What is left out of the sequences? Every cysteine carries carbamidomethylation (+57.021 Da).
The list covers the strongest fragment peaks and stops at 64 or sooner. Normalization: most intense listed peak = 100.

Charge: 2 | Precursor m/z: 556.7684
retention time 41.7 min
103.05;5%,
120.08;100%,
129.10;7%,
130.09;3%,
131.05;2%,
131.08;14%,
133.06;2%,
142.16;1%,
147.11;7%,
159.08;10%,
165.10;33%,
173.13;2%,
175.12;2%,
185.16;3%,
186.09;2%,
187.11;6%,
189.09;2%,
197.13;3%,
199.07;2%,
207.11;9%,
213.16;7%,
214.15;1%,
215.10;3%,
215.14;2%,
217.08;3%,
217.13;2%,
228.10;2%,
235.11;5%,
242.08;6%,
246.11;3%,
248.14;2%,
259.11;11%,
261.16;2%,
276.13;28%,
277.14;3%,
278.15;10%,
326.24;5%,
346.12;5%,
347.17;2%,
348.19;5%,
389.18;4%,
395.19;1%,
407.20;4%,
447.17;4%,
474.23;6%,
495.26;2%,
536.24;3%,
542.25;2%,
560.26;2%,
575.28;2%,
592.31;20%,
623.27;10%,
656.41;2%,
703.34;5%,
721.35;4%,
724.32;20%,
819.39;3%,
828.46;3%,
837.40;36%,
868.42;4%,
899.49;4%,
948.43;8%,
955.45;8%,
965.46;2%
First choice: M[+15.9949]QLTQFSNK, toss-up
Fragment assignments: y1 = 147.11 | y2 = 261.16 | y3 = 348.19 | y4 = 495.26 | b3 = 389.18 | y1-H2O = 129.10 | y1-NH3 = 130.09 | b8-H2O = 948.43 | immonium F = 120.08

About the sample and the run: The sample is from Homo sapiens. Conditions of this sample: method: Q Exactive, LC-MS/MS. Peptide fragmentation: HCD.